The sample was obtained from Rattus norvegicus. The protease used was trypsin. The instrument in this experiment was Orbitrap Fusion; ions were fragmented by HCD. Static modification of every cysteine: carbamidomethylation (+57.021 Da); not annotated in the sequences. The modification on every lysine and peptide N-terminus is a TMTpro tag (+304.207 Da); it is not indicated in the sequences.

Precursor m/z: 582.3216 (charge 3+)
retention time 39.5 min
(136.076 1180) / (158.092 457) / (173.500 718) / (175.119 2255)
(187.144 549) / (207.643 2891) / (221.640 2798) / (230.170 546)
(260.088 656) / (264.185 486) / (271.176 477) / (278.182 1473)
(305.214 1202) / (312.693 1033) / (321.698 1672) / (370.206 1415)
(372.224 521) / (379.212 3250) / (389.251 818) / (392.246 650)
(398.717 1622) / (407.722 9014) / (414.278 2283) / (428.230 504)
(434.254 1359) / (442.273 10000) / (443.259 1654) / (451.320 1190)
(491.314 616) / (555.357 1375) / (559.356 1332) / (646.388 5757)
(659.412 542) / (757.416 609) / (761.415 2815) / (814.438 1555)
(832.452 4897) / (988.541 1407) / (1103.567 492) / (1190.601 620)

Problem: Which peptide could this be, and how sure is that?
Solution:
1. HLSDGVADSGLTLR: confident, 99%

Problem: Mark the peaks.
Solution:
158.092  y(1)-NH3
175.119  y(1)
221.640  b(1)(2+)
260.088  SDG internal
271.176  y(2)-NH3
278.182  b(2)(2+)
305.214  cleaved tag
312.693  b(3)-H2O(2+)
321.698  b(3)(2+)
370.206  b(4)-H2O(2+)
372.224  y(3)-NH3
379.212  b(4)(2+)
389.251  y(3)
398.717  b(5)-H2O(2+)
407.722  b(5)(2+)
414.278  a(1)
442.273  b(1)
555.357  b(2)
559.356  y(5)
646.388  y(6)
757.416  b(4)
761.415  y(7)
814.438  b(5)
832.452  y(8)
988.541  y(10)
1103.567  y(11)
1190.601  y(12)

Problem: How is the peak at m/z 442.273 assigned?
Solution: Assignment for m/z 442.273: b(1), i.e. the first residue (H), charge 1+.

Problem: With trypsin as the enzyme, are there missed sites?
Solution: None present.

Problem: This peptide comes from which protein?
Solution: Mitochondrial Rho GTPase (Rhot1, A1L1L6), residues 249 to 262.

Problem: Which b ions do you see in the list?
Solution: b1, b2, b3, b4 and b5.